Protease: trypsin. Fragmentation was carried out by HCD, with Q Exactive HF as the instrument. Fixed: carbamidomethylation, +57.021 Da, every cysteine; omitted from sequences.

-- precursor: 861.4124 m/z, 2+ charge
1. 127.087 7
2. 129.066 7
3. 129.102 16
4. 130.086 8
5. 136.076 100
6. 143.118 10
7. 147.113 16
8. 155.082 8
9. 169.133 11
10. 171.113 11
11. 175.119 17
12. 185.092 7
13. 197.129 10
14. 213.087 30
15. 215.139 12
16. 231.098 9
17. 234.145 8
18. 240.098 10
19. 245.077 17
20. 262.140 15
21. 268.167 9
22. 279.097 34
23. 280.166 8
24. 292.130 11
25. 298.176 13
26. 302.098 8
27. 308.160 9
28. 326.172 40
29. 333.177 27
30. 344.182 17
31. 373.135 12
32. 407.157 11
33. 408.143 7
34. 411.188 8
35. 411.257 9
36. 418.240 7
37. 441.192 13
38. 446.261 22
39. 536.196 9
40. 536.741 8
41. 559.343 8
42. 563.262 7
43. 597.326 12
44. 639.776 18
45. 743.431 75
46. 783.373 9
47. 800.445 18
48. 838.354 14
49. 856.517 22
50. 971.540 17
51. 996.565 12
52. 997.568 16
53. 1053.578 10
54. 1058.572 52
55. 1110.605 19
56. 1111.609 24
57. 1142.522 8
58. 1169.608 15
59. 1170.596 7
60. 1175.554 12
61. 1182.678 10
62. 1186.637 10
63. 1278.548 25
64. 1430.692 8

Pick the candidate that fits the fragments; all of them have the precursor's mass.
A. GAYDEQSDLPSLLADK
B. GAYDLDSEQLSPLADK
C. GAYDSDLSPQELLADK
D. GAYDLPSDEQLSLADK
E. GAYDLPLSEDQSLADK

GAYDEQSDLPSLLADK, listed as A. Matched fragment ions of the b and y series: 15 for A, 9 for B, 9 for C, 8 for D and 8 for E.

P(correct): 90%
Fragment matches:
129.066 b2
129.102 y1-H2O
130.086 y1-NH3
136.076 immonium Y
147.113 y1
185.092 int(PS)
245.077 int(DE)
262.140 y2
279.097 int(YD)
280.166 int(LPS-H2O)
292.130 b3
298.176 int(LPS)
326.172 int(DLP)
333.177 y3
373.135 int(DEQ)
407.157 b4
408.143 int(YDE)
411.257 int(LPSL)
446.261 y4
536.196 b5
559.343 y5
597.326 int(PSLLAD)
743.431 y7
856.517 y8
971.540 y9
1058.572 y10
1169.608 y11-NH3
1186.637 y11
1430.692 y13